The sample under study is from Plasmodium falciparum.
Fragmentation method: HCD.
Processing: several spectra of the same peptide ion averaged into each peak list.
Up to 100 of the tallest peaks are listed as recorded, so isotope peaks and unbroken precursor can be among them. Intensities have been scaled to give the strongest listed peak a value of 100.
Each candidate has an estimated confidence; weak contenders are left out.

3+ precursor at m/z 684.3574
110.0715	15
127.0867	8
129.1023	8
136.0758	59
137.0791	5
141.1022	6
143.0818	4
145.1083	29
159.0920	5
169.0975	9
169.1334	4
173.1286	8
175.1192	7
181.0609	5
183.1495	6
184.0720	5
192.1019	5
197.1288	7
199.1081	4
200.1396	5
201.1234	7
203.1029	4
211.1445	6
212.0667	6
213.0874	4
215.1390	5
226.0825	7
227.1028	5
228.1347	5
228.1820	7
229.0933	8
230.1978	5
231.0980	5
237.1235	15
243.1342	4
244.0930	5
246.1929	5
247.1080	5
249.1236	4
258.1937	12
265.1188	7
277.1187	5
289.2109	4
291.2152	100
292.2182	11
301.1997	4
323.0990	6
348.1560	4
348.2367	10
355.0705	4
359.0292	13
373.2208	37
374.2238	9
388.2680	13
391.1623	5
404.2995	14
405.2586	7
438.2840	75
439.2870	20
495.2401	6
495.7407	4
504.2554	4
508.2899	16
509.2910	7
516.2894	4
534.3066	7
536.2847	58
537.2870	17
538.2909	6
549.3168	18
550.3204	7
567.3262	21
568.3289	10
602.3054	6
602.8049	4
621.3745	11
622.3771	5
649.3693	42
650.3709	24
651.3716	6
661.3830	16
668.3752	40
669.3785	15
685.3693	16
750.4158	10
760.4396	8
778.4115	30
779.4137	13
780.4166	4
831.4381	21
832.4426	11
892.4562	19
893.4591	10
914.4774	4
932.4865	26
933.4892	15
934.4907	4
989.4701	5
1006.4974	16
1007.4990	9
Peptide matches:
1. [+144.1021]-IDYLENNITYTEFK[+144.1021] [99%]
Share of listed intensity explained: 76%
Ion assignments: 136.0758 -> immonium Y, 137.0791 -> immonium Y isotope, 145.1083 -> intact tag, 197.1288 -> internal IT-H2O, 200.1396 -> internal NI-CO, 203.1029 -> internal TE-CO, 213.0874 -> internal TE-H2O, 215.1390 -> internal IT, 226.0825 -> internal EN-H2O, 228.1347 -> internal NI, 229.0933 -> internal NN, 230.1978 -> a1, 231.0980 -> internal TE, 237.1235 -> internal TY-CO, 243.1342 -> internal LE, 244.0930 -> internal EN, 247.1080 -> internal TY-H2O, 249.1236 -> internal EF-CO, 258.1937 -> b1, 265.1188 -> internal TY, 277.1187 -> internal EF, 291.2152 -> y1, 292.2182 -> y1 isotope, 373.2208 -> b2, 374.2238 -> b2 isotope, 438.2840 -> y2, 439.2870 -> y2 isotope, 508.2899 -> a3, 509.2910 -> a3 isotope, 536.2847 -> b3, 537.2870 -> b3 isotope, 538.2909 -> b3 2nd isotope, 549.3168 -> y3-H2O, 550.3204 -> y3-H2O isotope, 567.3262 -> y3, 568.3289 -> y3 isotope, 621.3745 -> a4, 622.3771 -> a4 isotope, 649.3693 -> b4, 650.3709 -> y4-H2O, 651.3716 -> y4-H2O isotope, 668.3752 -> y4, 669.3785 -> y4 isotope, 750.4158 -> a5, 778.4115 -> b5, 779.4137 -> b5 isotope, 780.4166 -> b5 2nd isotope, 831.4381 -> y5, 832.4426 -> y5 isotope, 892.4562 -> b6, 893.4591 -> b6 isotope, 914.4774 -> y6-H2O, 932.4865 -> y6, 933.4892 -> y6 isotope, 934.4907 -> y6 2nd isotope, 989.4701 -> b7-NH3, 1006.4974 -> b7, 1007.4990 -> b7 isotope